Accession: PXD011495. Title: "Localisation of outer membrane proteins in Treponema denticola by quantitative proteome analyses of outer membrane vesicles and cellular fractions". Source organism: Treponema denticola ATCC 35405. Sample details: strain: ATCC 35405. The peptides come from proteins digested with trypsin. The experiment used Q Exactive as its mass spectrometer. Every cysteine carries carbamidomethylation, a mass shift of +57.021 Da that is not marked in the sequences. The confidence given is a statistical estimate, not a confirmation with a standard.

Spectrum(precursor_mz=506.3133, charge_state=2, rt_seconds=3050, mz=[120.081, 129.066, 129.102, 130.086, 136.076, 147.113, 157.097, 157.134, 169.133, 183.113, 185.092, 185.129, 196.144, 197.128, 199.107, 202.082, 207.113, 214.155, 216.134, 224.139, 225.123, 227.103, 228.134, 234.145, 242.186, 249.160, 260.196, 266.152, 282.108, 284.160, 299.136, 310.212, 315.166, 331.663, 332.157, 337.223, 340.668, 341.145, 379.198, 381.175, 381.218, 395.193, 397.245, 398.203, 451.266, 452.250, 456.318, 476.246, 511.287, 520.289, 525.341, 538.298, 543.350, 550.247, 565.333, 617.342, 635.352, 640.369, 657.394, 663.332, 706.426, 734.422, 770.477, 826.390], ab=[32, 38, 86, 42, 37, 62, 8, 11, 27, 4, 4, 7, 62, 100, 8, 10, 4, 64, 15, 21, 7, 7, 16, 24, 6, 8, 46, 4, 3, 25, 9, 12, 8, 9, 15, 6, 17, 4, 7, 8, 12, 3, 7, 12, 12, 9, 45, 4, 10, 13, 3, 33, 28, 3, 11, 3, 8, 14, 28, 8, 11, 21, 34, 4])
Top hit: QILNSPVIK
Estimated confidence: 99%
PTMs: none; Monoisotopic mass: 1010.6124 Da; Bond coverage: 6 of 8; Taxon: Treponema denticola; Measured neutral mass: 1010.612 Da
Labelled peaks:
147.11	y1
260.20	y2
456.32	y4
543.35	y5
657.39	y6
770.48	y7
129.10	y1-H2O
130.09	y1-NH3
242.19	y2-H2O
525.34	y5-H2O
640.37	y6-NH3
224.14	b2-H2O
225.12	b2-NH3
337.22	b3-H2O
451.27	b4-H2O
452.25	b4-NH3
538.30	b5-H2O
635.35	b6-H2O
734.42	b7-H2O
214.16	a2
266.15	int SPV-H2O
284.16	int SPV
299.14	int NSP
310.21	int PVI
315.17	int LNS
397.25	int SPVI
398.20	int NSPV